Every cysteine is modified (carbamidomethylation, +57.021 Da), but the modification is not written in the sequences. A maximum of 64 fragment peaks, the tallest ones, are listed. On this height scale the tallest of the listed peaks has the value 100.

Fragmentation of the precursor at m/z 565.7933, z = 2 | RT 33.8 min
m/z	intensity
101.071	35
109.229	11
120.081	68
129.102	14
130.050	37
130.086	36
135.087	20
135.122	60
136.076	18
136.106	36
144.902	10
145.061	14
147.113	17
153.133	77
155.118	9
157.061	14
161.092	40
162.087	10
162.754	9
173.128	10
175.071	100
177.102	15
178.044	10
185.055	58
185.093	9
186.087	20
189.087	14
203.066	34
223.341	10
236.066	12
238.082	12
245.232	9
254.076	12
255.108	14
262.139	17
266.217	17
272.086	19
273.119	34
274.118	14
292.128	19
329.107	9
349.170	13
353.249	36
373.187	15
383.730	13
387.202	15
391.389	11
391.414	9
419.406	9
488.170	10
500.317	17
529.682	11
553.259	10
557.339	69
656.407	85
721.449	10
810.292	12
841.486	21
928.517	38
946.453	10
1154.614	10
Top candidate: DSSGQVGFSIK(+6) [0.99]
Modifications: a heavy SILAC label on K11 | Chemical formula: C42[13C]6H77N13O18 | Matched intensity: 64% | Source protein: Syntenin-2 (Sdcbp2, Q99JZ0) | Taxon: Mus musculus
Fragment ions: a2 at 175.071, y6 at 656.407, y1 at 153.133, y5 at 557.339, immonium F at 120.081, y1-H2O at 135.122, b2-H2O at 185.055, y9 at 928.517, y1-NH3 at 136.106, y3 at 353.249, immonium Q at 101.071, b2 at 203.066, internal SGQ at 273.119, y8 at 841.486, internal GQ at 186.087, b3-H2O at 272.086, internal GFS at 292.128, y4 at 500.317, y2 at 266.217, internal SG at 145.061, internal GFS-H2O at 274.118, internal SGQ-H2O at 255.108, y7-H2O++ at 383.730, b4-H2O at 329.107

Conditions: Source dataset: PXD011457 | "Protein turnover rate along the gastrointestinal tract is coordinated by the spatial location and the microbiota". Organism: Mus musculus. Epithelial cells were lysed in boiling SDS buffer, digested with LysC by FASP and fractionated by SAX into pH fractions. Mucus samples were prepared by FASP with guanidinium chloride. Analysis was by nanoLC-MS/MS on a Q Exactive. Sample conditions: treatment: germ-free. Fragmentation was carried out by HCD.